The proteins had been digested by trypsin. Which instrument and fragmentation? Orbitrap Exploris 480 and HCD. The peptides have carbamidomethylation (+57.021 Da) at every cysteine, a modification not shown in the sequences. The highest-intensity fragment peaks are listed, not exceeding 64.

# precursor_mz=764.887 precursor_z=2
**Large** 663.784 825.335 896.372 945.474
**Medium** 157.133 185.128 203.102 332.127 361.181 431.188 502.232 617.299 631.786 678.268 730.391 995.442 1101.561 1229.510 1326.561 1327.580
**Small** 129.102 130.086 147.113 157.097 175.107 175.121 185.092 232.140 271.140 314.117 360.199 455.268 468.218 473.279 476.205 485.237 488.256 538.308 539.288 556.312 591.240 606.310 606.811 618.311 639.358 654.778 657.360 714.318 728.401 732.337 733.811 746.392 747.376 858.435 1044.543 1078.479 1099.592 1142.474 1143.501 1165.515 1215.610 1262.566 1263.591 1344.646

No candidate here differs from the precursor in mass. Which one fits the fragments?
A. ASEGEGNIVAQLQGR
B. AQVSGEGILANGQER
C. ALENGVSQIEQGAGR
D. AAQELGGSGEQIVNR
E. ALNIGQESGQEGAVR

Choose C, ALENGVSQIEQGAGR. For the b and y ions, the match counts are 4 for A, 1 for B, 14 for C, 2 for D and 3 for E.

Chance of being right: 0.99
Identified fragments:
- 157.133: a2
- 175.121: y1
- 185.128: b2
- 232.140: y2
- 271.140: internal-NGV
- 360.199: y4
- 485.237: b5
- 488.256: y5
- 617.299: y6
- 730.391: y7
- 858.435: y8
- 945.474: y9
- 1044.543: y10
- 1101.561: y11
- 1215.610: y12
- 1344.646: y13
Probably mixed in: TTPSM(+15.99)VAFSDDGER (2+, m/z 764.83): b2 203.102, y3 361.181, y5 591.240, y6 678.268, y7 825.335, y8 896.372, y9 995.442, y10 1142.474, y11 1229.510, y12 1326.561